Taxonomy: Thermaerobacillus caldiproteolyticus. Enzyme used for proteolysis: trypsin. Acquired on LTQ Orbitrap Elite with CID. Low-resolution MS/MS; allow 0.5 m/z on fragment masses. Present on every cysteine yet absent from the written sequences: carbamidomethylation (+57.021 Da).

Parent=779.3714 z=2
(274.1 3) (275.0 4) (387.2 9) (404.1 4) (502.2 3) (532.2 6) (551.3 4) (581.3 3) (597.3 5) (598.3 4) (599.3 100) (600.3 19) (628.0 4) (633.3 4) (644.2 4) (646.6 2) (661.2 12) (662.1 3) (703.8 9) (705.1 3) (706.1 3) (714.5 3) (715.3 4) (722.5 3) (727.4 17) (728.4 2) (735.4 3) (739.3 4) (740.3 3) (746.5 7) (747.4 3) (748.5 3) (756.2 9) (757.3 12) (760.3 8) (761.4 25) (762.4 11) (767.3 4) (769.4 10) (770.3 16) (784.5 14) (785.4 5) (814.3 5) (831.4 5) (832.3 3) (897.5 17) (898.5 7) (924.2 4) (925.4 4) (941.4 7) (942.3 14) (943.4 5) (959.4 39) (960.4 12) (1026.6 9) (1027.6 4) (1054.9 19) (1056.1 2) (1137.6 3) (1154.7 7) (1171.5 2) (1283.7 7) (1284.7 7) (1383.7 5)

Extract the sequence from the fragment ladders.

The precursor at m/z 779.3714, charge 2+, has a neutral mass of 1556.728 Da.

With water plus a proton (19.018) as the starting point, the y ladder from the C-terminus reads:
y2 274.1: +255.1 = tentatively R + V, order unknown
y4 502.2: +228.1 = tentatively D + L/I, or E + V, or M + P, or N + N, order unknown
y5 599.3: +97.1 = P
y6 727.4: +128.1 = K/Q
y7 784.5: +57.1 = G
y8 897.5: +113.0 = L/I
y9 1026.6: +129.1 = E
y10 1154.7: +128.1 = K/Q
y11 1283.7: +129.0 = E
MH+ exceeds the last y ion by 274.0, corresponding to tentatively C(+57.02) + N, or H + H, order unknown

Beginning at a proton (1.007), read the b ions from the N-terminus:
b2 275.0: +274.0 = tentatively C(+57.02) + N, or H + H, order unknown
b3 404.1: +129.1 = E
b4 532.2: +128.1 = K/Q
b5 661.2: +129.0 = E
b7 831.4: +170.2 = tentatively A + V, or G + L/I, order unknown
b8 959.4: +128.0 = K/Q
b10 1171.5: +212.1 = tentatively D + P, or L/I + V, order unknown
b12 1383.7: +212.2 = tentatively D + P, or L/I + V, order unknown
How far from the last b ion to MH+ minus water? 156.0 = R

b 1171.5 plus y 502.2 differs from the neutral mass plus two protons by 115.0 = D
b 1171.5 plus y 274.1 differs from the neutral mass plus two protons by 113.1 = L/I
b 1383.7 plus y 274.1 differs from the neutral mass plus two protons by 99.1 = V

Putting the steps together: (274.0 Da)E(K/Q)ELG(K/Q)PDLVR. This is not a full sequence. L stands for leucine or isoleucine, which have the same mass.

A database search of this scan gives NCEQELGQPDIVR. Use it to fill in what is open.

Gap 274.0 -> NC(+57.02) (274.074)
Whole peptide: calculated 1556.725 Da, measured 1556.728.

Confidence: 99%
Labelled peaks:
274.1  y2
502.2  y4
599.3  y5
727.4  y6
784.5  y7
897.5  y8
1026.6  y9
1154.7  y10
1283.7  y11
722.5  y12^2
275.0  b2
404.1  b3
532.2  b4
661.2  b5
831.4  b7
959.4  b8
1171.5  b10
1383.7  b12
581.3  y5-H2O
767.3  y7-NH3
1137.6  y10-NH3
644.2  b5-NH3
756.2  b6-H2O
757.3  b6-NH3
814.3  b7-NH3
941.4  b8-H2O
942.3  b8-NH3
633.3  a5
387.2  b3-NH3 or y3
770.3  prec-H2O^2
600.3  y5 isotope
662.1  b5 isotope
728.4  y6 isotope
785.4  y7 isotope
832.3  b7 isotope
898.5  y8 isotope
943.4  b8-NH3 isotope
960.4  b8 isotope
1027.6  y9 isotope